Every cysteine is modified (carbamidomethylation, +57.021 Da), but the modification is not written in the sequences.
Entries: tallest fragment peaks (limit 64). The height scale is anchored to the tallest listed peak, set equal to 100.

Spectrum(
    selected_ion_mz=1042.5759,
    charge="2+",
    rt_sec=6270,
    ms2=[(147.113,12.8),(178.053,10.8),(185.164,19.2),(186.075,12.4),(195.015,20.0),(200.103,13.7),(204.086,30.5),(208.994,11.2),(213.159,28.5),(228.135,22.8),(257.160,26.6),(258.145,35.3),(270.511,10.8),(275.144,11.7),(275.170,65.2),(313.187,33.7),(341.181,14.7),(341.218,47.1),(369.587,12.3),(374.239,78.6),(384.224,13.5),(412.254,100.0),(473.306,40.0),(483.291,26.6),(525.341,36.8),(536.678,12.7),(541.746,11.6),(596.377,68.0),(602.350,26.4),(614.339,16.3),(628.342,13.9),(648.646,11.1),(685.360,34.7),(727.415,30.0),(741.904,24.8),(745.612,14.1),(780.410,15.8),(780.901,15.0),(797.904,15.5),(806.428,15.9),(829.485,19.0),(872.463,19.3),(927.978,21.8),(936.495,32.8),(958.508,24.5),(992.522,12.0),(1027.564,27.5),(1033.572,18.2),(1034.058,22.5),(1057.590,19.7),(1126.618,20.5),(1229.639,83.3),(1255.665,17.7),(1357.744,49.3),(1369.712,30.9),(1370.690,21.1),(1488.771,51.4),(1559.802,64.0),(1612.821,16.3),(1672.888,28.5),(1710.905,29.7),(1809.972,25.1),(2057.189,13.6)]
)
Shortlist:
1) VIQALAMKGDVENIEVVQK [0.99]
Formula: C91H158N24O29S
Calculated monoisotopic mass: 2083.1347 Da
Backbone bonds with an ion: 16 of 18
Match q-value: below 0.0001
Residues the ladder does not order: V1-I2, G9-D10
Annotation: 412.254 is b4; 1229.639 is y11; 374.239 is y3; 596.377 is b6; 275.170 is y2; 1559.802 is y14; 1488.771 is y13; 1357.744 is y12; 341.218 is b3; 473.306 is y4; 525.341 is b5; 258.145 is y2-NH3; 685.360 is b13²⁺; 313.187 is internal IQA; 936.495 is y17²⁺; 1369.712 is b13; 727.415 is b7; 1710.905 is b16; 213.159 is b2; 1672.888 is y15; 1027.564 is b10; 257.160 is y2-H2O; 602.350 is y5; 1809.972 is b17; 741.904 is b14²⁺; 958.508 is y8; 228.135 is internal NI; 1034.058 is precursor-NH3²⁺; 927.978 is y17-NH3²⁺; 1126.618 is b11; 1057.590 is y9; 872.463 is y16²⁺; 185.164 is a2; 829.485 is y7; 1033.572 is precursor-H2O²⁺; 1255.665 is b12; 806.428 is b15²⁺; 780.410 is y14²⁺; 797.904 is b15-NH3²⁺; 628.342 is b12²⁺; 200.103 is internal QA; 384.224 is internal QALA; 147.113 is y1

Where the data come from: Organisms in this study: Homo sapiens and Mus musculus. Enzymatic digestion was performed using trypsin. Run on Q Exactive.